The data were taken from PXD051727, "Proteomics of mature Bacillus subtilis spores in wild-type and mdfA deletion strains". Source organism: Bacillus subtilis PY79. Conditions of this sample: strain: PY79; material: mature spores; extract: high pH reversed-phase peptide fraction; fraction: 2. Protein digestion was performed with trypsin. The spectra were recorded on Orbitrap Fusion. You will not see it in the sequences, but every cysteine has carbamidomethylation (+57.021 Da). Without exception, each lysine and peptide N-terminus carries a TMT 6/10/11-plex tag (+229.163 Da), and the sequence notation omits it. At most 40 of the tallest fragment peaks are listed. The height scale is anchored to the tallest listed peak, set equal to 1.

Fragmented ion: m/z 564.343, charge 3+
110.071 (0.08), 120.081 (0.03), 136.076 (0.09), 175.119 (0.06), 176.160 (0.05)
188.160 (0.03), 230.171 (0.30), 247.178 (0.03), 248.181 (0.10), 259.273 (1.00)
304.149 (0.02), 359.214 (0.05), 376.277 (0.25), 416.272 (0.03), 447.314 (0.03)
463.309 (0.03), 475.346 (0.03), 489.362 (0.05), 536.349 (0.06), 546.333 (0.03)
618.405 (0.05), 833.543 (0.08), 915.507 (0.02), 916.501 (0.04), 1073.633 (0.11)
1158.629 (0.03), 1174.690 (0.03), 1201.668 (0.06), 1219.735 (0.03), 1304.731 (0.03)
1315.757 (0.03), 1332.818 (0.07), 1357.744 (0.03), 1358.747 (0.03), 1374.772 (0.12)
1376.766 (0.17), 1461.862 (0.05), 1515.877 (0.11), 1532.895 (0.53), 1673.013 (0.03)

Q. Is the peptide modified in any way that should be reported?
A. Negative.

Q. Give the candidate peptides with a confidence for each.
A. ELEKDELK (0.99)

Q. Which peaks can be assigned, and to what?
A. 230.171 (tag ion), 376.277 (y1), 1073.633 (b5), 1332.818 (y7), 618.405 (y3), 359.214 (b1), 489.362 (y2), 1315.757 (b7), 1219.735 (y6)

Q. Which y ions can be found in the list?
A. y1, y2, y3, y6 and y7.

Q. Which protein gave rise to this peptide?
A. Lon protease 2 (lon2, P42425), residues 266 to 273.